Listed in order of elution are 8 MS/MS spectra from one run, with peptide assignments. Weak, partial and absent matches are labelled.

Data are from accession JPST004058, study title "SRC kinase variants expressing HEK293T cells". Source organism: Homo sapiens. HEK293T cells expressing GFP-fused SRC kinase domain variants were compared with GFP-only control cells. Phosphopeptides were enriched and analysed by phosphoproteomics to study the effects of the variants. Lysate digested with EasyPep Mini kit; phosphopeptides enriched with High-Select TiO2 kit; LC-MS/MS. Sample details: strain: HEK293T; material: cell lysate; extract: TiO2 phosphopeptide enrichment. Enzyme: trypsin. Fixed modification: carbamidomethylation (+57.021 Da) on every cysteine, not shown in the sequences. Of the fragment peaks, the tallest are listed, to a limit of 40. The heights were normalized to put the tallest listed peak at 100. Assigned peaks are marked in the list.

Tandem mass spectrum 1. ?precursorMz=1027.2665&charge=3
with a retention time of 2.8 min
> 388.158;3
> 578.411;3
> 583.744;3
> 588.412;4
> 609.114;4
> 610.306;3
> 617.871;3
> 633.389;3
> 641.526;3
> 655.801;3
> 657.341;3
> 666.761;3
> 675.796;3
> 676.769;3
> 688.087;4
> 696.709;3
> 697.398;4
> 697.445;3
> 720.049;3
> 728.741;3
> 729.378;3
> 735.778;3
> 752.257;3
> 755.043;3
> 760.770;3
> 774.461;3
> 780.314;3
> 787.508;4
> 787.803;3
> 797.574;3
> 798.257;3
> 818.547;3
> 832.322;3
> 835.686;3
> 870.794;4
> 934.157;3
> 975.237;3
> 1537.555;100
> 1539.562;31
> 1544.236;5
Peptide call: no peptide assigned

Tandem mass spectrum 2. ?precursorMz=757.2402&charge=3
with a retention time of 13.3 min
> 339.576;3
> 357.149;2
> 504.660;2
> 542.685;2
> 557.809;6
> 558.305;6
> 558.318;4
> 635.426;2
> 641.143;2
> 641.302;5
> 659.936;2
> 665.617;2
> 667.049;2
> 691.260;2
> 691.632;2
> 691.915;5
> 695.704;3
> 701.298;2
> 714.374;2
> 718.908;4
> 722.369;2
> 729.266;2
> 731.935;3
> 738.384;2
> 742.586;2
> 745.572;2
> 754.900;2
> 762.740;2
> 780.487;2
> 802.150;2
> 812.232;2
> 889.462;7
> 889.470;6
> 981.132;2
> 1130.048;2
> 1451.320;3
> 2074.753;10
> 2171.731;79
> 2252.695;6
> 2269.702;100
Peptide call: none found

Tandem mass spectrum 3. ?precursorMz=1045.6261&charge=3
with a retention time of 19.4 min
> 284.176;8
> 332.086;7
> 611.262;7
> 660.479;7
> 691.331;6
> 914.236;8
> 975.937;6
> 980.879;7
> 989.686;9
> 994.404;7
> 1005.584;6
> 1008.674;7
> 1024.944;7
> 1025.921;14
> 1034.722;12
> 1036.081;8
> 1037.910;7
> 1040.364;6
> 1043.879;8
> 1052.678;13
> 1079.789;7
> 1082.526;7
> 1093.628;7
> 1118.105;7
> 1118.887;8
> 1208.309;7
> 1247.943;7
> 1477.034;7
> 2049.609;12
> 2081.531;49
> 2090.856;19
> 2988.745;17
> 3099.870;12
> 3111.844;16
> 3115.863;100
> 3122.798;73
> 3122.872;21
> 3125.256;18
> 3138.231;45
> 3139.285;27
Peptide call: no peptide assigned

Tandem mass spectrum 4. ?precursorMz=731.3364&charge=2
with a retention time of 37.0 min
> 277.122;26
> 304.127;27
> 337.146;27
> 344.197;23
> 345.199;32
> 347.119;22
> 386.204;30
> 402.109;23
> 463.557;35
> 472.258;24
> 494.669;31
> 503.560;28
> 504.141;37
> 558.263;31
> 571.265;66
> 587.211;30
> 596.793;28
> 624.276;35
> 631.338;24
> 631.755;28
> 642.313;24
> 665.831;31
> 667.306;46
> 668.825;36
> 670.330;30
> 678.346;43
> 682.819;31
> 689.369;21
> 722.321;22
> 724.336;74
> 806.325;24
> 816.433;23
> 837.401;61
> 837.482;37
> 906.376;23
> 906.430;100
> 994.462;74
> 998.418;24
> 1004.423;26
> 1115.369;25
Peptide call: unknown

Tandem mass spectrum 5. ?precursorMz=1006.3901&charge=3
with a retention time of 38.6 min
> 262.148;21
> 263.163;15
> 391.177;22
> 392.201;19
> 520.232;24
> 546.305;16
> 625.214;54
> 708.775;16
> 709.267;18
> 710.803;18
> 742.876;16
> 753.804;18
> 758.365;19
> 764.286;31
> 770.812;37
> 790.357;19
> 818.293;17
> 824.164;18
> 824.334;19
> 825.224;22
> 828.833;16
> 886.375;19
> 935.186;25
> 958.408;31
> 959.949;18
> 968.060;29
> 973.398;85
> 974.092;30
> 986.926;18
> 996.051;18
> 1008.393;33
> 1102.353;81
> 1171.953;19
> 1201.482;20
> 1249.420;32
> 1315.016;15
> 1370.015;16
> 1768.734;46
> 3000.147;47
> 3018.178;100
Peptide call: no peptide assigned

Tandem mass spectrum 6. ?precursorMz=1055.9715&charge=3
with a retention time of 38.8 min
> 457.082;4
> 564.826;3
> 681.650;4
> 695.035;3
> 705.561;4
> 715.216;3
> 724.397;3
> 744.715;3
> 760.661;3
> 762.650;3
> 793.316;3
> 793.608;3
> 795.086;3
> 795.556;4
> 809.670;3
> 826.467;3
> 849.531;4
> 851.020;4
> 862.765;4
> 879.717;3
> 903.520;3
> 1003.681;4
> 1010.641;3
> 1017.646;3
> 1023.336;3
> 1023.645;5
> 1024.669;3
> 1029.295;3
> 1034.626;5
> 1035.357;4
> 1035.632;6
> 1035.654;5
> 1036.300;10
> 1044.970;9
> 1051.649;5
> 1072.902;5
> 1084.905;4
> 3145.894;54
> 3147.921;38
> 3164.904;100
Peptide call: none found

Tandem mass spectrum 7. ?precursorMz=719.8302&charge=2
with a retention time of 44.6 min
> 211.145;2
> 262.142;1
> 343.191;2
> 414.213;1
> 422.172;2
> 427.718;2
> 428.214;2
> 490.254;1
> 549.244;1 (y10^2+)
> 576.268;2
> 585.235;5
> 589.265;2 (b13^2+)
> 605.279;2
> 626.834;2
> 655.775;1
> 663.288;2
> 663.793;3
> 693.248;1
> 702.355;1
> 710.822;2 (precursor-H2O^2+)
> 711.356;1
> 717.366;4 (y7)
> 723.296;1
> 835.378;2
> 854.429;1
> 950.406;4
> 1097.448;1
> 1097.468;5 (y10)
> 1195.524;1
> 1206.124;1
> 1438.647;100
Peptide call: GGGLGS[Phospho]RGPFGGPSR
Assignment confidence: 0.40

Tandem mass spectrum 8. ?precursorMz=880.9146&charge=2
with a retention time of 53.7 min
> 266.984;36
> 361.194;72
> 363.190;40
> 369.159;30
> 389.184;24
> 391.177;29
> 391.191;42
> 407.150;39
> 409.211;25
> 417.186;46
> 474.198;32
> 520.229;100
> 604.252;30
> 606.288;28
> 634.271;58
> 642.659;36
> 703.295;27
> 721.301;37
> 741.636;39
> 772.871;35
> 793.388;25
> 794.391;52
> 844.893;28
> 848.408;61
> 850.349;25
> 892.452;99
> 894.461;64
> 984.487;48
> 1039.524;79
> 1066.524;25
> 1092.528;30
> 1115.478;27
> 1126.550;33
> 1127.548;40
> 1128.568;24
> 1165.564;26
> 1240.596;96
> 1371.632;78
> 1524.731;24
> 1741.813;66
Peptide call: not identified